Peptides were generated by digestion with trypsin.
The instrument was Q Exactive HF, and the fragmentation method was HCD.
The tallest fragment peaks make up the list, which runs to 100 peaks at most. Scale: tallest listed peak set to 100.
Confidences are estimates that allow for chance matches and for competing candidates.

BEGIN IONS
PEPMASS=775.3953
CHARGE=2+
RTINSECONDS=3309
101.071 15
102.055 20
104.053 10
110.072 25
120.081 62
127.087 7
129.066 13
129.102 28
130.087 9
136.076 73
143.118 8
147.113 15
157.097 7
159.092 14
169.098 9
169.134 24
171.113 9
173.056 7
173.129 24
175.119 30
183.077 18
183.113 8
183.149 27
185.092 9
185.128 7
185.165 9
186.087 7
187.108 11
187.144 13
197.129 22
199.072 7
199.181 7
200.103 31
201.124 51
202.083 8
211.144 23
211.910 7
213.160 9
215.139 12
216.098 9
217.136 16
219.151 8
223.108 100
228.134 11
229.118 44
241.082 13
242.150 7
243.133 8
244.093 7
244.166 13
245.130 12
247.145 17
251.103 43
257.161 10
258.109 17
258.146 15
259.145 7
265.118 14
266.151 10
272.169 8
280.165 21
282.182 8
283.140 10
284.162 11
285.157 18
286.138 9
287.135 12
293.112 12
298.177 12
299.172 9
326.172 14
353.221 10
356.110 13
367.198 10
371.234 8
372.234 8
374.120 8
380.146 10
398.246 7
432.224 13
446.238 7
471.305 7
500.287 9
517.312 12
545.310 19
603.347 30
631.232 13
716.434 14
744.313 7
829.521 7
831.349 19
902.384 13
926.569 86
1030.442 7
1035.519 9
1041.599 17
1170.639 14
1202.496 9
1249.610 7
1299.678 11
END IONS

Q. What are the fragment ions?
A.
175.119  y1+ +R
603.347  y5+
716.434  y6+ +I
829.521  y7+ +L
926.569  y8+ +P
1041.599  y9+ +D
1170.639  y10+ +E
1299.678  y11+ +E
251.103  b2+ +SY
380.146  b3+ +E
257.161  y2-NH3+
223.108  a2+
326.172  DPL internal
356.110  EED-H2O internal
374.120  EED internal
102.055  immonium E
136.076  immonium Y

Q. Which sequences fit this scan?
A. SYEEDPLISELVR, high, 90%

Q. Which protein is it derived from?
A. Protein EAP1 (EAP1, P36041), residues 125 to 137.

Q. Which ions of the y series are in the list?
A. y1, y5, y6, y7, y8, y9, y10 and y11.